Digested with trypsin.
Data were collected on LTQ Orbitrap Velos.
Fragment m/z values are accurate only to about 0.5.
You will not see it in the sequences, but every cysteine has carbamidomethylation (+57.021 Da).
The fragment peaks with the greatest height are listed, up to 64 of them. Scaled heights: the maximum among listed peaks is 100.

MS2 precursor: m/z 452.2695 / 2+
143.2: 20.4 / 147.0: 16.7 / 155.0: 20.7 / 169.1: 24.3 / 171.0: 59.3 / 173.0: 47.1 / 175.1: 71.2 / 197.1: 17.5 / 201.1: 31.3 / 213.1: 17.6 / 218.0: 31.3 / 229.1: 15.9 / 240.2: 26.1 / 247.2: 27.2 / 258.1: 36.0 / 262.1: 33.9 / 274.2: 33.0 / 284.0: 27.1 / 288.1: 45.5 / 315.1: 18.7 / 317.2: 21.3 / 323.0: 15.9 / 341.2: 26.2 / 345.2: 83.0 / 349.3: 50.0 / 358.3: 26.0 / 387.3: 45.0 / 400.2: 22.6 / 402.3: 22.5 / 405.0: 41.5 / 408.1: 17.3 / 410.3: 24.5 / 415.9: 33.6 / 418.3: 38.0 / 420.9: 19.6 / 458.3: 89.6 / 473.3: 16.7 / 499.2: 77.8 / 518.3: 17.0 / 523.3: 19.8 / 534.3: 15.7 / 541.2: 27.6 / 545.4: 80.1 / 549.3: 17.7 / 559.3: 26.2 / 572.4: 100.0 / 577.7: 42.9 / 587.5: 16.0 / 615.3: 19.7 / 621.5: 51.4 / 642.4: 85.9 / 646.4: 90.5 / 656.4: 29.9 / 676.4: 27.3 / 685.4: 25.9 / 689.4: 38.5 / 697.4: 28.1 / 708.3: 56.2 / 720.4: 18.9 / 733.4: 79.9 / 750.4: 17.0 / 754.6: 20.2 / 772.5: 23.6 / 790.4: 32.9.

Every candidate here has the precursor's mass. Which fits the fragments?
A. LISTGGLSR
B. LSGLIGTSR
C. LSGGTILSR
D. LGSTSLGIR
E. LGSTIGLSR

Option D. Counting the matched b and y ions gives 4 for A, 8 for B, 9 for C, 11 for D and 9 for E.

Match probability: 0.99
Peak labels: 175.1 y1 +R; 288.1 y2 +I; 345.2 y3 +G; 458.3 y4 +L; 545.4 y5 +S; 646.4 y6 +T; 733.4 y7 +S; 790.4 y8 +G; 171.0 b2 +LG; 258.1 b3 +S; 559.3 b6 +TSL; 240.2 b3-H2O; 341.2 b4-H2O; 541.2 b6-H2O; 143.2 a2